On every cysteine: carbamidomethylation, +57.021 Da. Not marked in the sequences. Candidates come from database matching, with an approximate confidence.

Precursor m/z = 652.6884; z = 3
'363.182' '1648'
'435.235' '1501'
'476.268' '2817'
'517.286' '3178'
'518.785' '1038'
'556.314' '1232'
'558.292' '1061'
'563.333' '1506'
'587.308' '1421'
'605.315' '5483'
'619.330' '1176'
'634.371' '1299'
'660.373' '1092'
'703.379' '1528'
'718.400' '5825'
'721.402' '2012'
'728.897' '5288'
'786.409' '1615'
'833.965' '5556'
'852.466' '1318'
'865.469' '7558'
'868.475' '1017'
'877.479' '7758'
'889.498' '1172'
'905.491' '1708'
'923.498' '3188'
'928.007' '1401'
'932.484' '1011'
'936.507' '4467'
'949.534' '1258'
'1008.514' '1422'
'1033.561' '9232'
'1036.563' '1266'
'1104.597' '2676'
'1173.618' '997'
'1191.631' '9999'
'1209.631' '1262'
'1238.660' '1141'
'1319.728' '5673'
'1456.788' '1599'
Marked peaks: int(SPIH) 435.235, y9^2 517.286, y15^3 556.314, int(PAFIE) 558.292, int(PIHKS) 563.333, y5-18 587.308, y5 605.315, int(PIHKSA) 634.371, y12^2 660.373, y6 718.400, y13^2 728.897, y15^2 833.965, b8 852.466, y7 865.469, y16-18^2 868.475, y16^2 877.479, b9 923.498, y17^2 928.007, y8 936.507, y9 1033.561, y10 1104.597, y11-18 1173.618, y11 1191.631, b12 1238.660, y12 1319.728, y13 1456.788
Assignment: TTSPIHKSAPAFIELDTK
Posterior probability: 0.99
Mods: none | Elemental formula: C88H142N22O28 | Mass error: +3.6 ppm | Intensity explained: 82% | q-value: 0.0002 | Measured neutral mass: 1955.043 Da

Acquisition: The biological source of the sample is Arabidopsis thaliana. Sample conditions: strain: Col-0; time: 2.5 weeks growth; medium: soil, 16 hour photoperiod. Digest: trypsin. Tandem mass spectra were obtained on Q Exactive.